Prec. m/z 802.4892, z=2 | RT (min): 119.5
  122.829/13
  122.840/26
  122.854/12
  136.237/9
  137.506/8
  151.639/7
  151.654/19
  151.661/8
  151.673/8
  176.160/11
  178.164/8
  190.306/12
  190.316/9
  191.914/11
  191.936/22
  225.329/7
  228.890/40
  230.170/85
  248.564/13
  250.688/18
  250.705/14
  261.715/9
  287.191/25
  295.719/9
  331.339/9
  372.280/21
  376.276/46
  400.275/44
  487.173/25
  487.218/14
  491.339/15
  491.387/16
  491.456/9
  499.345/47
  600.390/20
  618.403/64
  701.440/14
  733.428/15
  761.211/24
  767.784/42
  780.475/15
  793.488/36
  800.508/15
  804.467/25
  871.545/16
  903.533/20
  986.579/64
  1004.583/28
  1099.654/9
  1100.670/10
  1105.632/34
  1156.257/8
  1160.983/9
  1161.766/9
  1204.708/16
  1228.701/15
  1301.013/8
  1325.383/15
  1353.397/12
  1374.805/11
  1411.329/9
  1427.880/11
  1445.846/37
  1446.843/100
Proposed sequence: (+229.16)-GLVTTVADLEK(+229.16) 0.99
Mass error: +2.5 ppm
Explained intensity: 48%
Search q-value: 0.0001
Observed mass: 1602.964 Da
Order not fixed by the main ion series: none
What each peak is:
y1 376.276
y3 618.403
y4 733.428
y5 804.467
y6 903.533
y7 1004.583
y8 1105.632
y9 1204.708
b1 287.191
b2 400.275
b3 499.345
b4 600.390
b5 701.440
b6 800.508
b7 871.545
b8 986.579
b9 1099.654
b10 1228.701
a2 372.280
parent-18^2 793.488
intact tag 230.170

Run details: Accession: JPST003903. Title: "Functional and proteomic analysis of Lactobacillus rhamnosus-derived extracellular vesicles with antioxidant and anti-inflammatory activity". Sample: Lacticaseibacillus rhamnosus. Vesicles lysed in 8 M urea, reduced with DTT, alkylated with iodoacetamide, trypsin digested, C18 desalted, TMT 6-plex labelled and pooled; nano-LC on PepMap C18 50 cm, 180 min gradient, Orbitrap Exploris 480. Conditions of this sample: strain: BS-Pro-8 (KCTC 15876BP); material: bacterial vesicles (extracellular vesicles and cell-derived vesicles, pooled); method: TMT 6-plex, nano-LC C18, Orbitrap Exploris 480; tmt channels: extracellular vesicles and cell-derived vesicles. Cleavage enzyme: trypsin. The fragments were produced by HCD.